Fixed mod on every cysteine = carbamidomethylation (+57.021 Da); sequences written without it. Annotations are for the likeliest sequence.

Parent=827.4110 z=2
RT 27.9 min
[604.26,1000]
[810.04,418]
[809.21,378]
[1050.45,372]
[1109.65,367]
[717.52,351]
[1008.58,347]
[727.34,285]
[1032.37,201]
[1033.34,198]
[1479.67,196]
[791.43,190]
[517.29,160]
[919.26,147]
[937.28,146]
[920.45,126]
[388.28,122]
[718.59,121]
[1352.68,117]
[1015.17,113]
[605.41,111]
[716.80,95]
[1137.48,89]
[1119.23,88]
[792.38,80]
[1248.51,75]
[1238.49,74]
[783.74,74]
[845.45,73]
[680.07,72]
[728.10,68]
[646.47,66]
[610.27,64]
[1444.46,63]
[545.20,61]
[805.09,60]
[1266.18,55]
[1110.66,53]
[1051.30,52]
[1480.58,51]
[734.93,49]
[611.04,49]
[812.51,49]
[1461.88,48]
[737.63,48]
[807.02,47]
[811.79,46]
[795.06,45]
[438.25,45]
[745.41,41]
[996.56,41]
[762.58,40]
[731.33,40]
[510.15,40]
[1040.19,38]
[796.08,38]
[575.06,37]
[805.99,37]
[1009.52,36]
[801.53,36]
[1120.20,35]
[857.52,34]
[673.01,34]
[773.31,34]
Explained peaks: 388.28: y3 +NVR, 517.29: y4 +E, 604.26: y5 +S, 717.52: y6 +I, 845.45: y7 +Q, 1008.58: y8 +Y, 1109.65: y9 +T, 1352.68: y11 +NE, 727.34: y12^2+ +T, 545.20: b5, 646.47: b6 +T, 809.21: b7 +Y, 937.28: b8 +Q, 1050.45: b9 +I, 1137.48: b10 +S, 1479.67: b13 +ENV, 791.43: b7-H2O, 919.26: b8-H2O, 1032.37: b9-H2O, 1248.51: b11-H2O, 605.41: y5 M+1, 718.59: y6 M+1, 1009.52: y8 M+1, 1051.30: b9 M+1, 1110.66: y9 M+1, 1480.58: b13 M+1
First choice: SLTNETYQISENVR, probability 99%
Formula: C69H112N20O27; Error: +4.2 ppm; Explained intensity: 67%; Backbone bonds with an ion: 10 of 13; Observed mass: 1652.807 Da

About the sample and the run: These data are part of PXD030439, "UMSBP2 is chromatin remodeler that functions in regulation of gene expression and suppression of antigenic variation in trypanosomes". The sample material stems from Trypanosoma brucei. Digestion was done with trypsin. Instrument: LTQ Orbitrap; fragmentation: CID. Fragments were measured at unit resolution, so match them within 0.5 m/z.